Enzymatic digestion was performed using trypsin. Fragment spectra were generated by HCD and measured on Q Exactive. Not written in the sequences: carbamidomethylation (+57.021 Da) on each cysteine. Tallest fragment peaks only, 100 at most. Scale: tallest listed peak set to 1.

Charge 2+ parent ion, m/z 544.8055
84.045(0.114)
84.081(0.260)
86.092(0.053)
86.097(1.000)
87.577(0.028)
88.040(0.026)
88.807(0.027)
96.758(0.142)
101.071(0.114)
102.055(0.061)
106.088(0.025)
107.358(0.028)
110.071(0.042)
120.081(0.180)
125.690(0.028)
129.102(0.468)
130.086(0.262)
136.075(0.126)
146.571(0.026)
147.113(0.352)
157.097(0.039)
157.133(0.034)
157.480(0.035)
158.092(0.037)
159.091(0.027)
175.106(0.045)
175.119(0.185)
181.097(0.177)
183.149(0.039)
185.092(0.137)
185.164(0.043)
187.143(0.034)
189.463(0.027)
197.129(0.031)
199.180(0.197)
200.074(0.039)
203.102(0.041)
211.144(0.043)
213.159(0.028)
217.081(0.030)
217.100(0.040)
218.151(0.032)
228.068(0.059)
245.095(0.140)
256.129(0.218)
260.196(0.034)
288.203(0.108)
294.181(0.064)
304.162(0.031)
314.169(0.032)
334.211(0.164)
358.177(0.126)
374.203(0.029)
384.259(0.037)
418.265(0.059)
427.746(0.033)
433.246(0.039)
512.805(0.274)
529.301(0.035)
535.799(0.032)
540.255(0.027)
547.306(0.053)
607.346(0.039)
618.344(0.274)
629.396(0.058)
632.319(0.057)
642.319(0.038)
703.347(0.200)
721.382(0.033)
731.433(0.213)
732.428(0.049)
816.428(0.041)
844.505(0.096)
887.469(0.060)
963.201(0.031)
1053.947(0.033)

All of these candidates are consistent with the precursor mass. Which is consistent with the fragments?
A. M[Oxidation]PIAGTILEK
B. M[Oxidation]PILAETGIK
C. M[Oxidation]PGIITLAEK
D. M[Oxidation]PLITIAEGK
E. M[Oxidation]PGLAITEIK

B fits best. Per candidate, the matched b and y ions number 5 for A, 9 for B, 3 for C, 6 for D and 4 for E.

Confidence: confident
Assigned peaks: 84.045 -> E-H2O immonium, 84.081 -> K-NH3 immonium, 86.097 -> L/I immonium, 102.055 -> E immonium, 129.102 -> y1-H2O+, 130.086 -> y1-NH3+, 147.113 -> y1+, 181.097 -> b2-CH4SO+, 217.100 -> a2+, 245.095 -> b2+, 260.196 -> y2+, 294.181 -> b3-CH4SO+, 314.169 -> internal LAE, 358.177 -> b3+, 418.265 -> y4+, 512.805 -> parent-CH4SO++, 529.301 -> y5-H2O+, 535.799 -> parent-H2O++, 547.306 -> y5+, 607.346 -> b6-CH4SO+, 618.344 -> y6+, 731.433 -> y7+, 844.505 -> y8+